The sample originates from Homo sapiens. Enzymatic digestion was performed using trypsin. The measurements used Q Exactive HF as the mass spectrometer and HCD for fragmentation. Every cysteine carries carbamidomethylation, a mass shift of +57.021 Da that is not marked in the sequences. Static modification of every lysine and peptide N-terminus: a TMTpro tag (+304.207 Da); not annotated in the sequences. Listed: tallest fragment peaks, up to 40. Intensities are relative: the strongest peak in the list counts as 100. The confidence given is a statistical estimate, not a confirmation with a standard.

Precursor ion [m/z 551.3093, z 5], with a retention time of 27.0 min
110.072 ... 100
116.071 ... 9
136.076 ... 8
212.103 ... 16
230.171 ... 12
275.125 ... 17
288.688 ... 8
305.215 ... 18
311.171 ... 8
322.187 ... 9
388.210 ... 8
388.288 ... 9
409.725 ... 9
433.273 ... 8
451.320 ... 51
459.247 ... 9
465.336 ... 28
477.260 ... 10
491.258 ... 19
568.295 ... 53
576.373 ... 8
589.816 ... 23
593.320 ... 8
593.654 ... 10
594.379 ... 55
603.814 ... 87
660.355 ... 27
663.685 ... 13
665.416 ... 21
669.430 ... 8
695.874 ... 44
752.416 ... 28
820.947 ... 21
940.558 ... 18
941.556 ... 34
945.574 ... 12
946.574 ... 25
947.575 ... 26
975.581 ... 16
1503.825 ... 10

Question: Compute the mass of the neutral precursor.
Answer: Multiplying (m/z − 1.00728) by 5 gives a neutral mass of 2751.510 Da.

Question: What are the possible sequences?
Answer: RDQNYPGAIAIHHPNVAE[+14.0157]K
Match probability: 0.90
Could also be: none close

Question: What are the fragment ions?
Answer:
- y1 +K, 451.320
- y2 +E[+14.0157], 594.379
- y3 +A, 665.416
- y6 +PNV, 975.581
- y18^5+, 459.247
- b4^2+, 409.725
- b5^2+ +Y, 491.258
- b7^2+ +PG, 568.295
- b8^2+ +A, 603.814
- b9^2+ +I, 660.355
- b10^2+ +A, 695.874
- b11 +I, 1503.825
- b11^2+, 752.416
- b12^2+ +H, 820.947
- b13^3+ +H, 593.320
- b15^3+ +PN, 663.685
- y2-H2O, 576.373
- y2-H2O^2+, 288.688
- internal PN, 212.103
- internal HH, 275.125
- internal PNV, 311.171
- internal AIH, 322.187
- internal IHH, 388.210
- imm(H), 110.072
- imm(Y), 136.076
- whole tag, 305.215
- b13^3+ iso1, 593.654